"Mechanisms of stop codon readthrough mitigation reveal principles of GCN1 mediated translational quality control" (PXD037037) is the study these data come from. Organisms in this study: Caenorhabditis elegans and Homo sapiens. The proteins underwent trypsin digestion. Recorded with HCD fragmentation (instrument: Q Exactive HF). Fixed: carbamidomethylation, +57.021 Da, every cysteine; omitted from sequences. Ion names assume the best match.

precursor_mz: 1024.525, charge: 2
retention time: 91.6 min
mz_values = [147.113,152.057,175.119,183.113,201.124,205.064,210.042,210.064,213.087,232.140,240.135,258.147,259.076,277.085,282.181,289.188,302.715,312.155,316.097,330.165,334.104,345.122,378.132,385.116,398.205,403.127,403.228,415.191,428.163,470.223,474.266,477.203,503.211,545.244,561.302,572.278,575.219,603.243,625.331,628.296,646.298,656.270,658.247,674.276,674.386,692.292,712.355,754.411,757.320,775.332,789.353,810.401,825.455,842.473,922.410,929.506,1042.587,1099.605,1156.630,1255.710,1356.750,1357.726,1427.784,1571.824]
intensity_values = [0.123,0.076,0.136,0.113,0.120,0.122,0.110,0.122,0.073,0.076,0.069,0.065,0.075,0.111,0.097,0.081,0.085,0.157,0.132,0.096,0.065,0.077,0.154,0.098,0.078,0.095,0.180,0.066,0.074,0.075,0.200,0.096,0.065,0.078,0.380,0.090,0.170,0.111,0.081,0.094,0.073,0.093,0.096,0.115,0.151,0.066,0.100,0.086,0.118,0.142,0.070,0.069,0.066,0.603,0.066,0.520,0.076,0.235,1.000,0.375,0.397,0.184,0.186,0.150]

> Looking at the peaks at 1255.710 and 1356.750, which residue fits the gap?
The distance between the peaks is 101.040, which fits the residue mass of threonine (T), 101.048.

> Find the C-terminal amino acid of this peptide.
Lysine [K].

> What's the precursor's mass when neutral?
Take the m/z, subtract 1.00728, multiply what remains by 2, and you get 2047.035 Da.

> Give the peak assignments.
147.113 -> y1 +K | 289.188 -> y3 +AA | 403.228 -> y4 +N | 474.266 -> y5 +A | 561.302 -> y6 +S | 674.386 -> y7 +L | 842.473 -> y9 +PA | 929.506 -> y10 +S | 1042.587 -> y11 +I | 1099.605 -> y12 +G | 1156.630 -> y13 +G | 1255.710 -> y14 +V | 1356.750 -> y15 +T | 1427.784 -> y16 +A | 1571.824 -> y18 +GS | 201.124 -> b2 +VT | 330.165 -> b3 +E | 477.203 -> b4 +M[+15.9949] | 692.292 -> b7 +GSA | 825.455 -> y9-NH3 | 183.113 -> b2-H2O | 312.155 -> b3-H2O | 470.223 -> b5-CH4SO | 603.243 -> b6-H2O | 628.296 -> b7-CH4SO | 674.276 -> b7-H2O | 775.332 -> b8-H2O | 205.064 -> internal M[+15.9949]G | 240.135 -> internal TVG-H2O | 258.147 -> internal TVG | 259.076 -> internal EM[+15.9949]-H2O | 277.085 -> internal EM[+15.9949] | 282.181 -> internal PAL | 378.132 -> internal TEM[+15.9949]

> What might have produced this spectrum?
VTEM[+15.9949]GSATVGGISPALSANAAK [near certain, 99%]

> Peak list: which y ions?
y1, y3, y4, y5, y6, y7, y9, y10, y11, y12, y13, y14, y15, y16 and y18.

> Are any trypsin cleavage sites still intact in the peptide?
The peptide contains none.

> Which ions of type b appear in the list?
b2, b3, b4 and b7.